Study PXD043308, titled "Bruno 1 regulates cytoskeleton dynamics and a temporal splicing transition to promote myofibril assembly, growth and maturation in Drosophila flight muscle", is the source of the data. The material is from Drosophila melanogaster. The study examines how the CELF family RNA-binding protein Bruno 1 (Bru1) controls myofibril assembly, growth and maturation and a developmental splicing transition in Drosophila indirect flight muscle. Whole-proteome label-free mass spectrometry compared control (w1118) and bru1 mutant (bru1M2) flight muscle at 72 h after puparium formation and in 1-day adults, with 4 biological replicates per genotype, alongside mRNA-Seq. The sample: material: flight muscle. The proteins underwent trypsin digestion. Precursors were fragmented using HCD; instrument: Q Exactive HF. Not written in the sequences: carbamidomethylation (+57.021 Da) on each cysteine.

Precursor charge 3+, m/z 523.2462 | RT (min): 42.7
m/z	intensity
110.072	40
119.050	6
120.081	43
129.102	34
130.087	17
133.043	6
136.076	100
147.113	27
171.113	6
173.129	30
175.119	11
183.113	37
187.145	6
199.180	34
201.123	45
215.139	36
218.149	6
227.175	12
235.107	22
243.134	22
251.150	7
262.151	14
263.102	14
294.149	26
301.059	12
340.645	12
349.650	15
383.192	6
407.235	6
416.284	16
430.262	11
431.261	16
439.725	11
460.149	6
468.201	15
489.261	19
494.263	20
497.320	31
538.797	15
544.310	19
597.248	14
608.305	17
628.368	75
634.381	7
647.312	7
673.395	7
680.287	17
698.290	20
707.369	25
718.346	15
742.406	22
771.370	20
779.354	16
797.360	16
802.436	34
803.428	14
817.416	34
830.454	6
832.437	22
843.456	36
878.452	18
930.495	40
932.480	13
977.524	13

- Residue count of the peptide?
  The peptide is 13 residues long.

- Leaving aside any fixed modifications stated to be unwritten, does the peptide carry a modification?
  Yes. Modification(s): oxidation on M12.

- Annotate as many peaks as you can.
  y1 147.113 | y2 294.149 | y3 407.235 | y4 494.263 | y5 608.305 | y6 771.370 | b4 468.201 | b5 597.248 | b6 698.290 | b6 2+ 349.650 | b7 797.360 | y1-H2O 129.102 | y1-NH3 130.087 | y4-CH4SO 430.262 | y5-CH4SO 544.310 | y6-CH4SO 707.369 | b6-H2O 680.287 | b6-H2O 2+ 340.645 | b7-H2O 779.354 | a1 133.043 | H immonium 110.072 | Y immonium 136.076

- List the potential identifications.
  CGIHETVYNSIM(ox)K
Probability correct: 0.99
Other possibilities: none in contention

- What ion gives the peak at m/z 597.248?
  Peak at m/z 597.248, assigned b5: the first 5 residues (CGIHE), charge 1+.

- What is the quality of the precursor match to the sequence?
  Error -0.2 ppm vs. calculated m/z 523.2463.

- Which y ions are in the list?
  y1, y2, y3, y4, y5 and y6.

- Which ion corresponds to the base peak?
  m/z 136.076 is labelled Y immonium, which refers to the immonium ion of tyrosine.